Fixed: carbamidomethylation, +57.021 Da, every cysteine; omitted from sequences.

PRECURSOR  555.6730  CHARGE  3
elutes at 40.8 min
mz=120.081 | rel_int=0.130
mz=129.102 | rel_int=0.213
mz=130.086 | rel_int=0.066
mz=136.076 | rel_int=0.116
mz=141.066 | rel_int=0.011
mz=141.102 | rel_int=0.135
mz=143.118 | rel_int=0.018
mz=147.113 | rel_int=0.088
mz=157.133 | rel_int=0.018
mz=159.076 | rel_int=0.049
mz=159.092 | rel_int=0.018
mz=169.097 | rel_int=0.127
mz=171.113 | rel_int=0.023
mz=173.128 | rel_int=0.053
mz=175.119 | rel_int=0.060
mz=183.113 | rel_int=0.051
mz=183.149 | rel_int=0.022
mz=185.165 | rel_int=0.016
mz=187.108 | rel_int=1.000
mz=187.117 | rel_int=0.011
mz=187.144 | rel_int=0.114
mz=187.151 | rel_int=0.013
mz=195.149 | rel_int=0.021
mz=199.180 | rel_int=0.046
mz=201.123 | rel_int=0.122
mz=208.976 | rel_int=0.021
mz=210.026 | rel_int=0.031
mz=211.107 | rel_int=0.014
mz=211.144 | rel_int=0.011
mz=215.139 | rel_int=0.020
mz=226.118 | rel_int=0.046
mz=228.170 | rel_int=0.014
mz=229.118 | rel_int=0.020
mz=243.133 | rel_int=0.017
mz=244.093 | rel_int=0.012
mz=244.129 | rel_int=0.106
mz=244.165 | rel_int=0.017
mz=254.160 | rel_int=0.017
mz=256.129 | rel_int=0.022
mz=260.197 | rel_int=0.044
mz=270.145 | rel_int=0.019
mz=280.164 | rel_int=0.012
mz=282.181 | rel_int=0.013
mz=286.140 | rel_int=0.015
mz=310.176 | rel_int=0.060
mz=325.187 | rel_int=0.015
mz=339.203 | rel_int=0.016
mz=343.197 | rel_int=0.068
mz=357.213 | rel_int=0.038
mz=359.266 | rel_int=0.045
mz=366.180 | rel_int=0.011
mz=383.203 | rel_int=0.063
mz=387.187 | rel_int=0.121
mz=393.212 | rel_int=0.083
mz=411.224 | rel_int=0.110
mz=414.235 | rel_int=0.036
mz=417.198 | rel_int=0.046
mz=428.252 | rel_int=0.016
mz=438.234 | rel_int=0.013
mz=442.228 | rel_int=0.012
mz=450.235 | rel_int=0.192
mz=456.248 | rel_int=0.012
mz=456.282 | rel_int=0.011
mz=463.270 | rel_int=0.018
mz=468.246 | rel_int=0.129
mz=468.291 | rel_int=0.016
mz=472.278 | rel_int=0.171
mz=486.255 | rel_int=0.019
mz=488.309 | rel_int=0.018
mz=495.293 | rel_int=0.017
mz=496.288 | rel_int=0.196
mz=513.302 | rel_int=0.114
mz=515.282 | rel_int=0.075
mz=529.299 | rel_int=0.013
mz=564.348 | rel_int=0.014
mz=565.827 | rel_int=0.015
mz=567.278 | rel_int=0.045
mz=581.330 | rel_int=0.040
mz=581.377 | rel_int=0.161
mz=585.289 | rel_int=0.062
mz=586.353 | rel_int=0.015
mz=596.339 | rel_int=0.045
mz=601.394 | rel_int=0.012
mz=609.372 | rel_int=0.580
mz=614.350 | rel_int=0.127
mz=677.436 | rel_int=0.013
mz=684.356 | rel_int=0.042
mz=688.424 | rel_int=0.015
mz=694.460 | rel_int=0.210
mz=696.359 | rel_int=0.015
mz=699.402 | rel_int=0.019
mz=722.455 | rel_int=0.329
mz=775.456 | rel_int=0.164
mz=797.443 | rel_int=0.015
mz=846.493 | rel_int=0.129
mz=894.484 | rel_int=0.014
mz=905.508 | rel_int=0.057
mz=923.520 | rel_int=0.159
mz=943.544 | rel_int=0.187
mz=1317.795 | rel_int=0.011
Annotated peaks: 147.11 = y1; 260.20 = y2; 359.27 = y3; 488.31 = y4; 601.39 = y5; 688.42 = y6; 775.46 = y7; 846.49 = y8; 943.54 = y9; 472.28 = y9^2; 254.16 = b2; 383.20 = b3; 496.29 = b4; 609.37 = b5; 722.46 = b6; 129.10 = y1-H2O; 130.09 = y1-NH3; 463.27 = y9-H2O^2; 366.18 = b3-NH3; 468.29 = a4; 581.38 = a5; 694.46 = a6; 256.13 = internal PAS; 282.18 = internal IPA; 417.20 = internal SSLE; 456.25 = internal PASSL; 585.29 = internal PASSLE
Peptide: RPELLIPASSLEVLK, very strong, 99%
Elemental formula: C76H133N19O22
Calculated mass: 1663.9873 Da
Precursor error: +5.9 ppm
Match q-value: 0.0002
Source protein: Peptidase, U32 family (ydcP_2, C7GD37)
Residues: 3-17
Protein's organism: Roseburia intestinalis
Measured neutral mass: 1663.997 Da

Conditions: Sample from Roseburia intestinalis L1-82. Digested with trypsin. The fragmentation method was HCD, and the measurements were made on Q Exactive.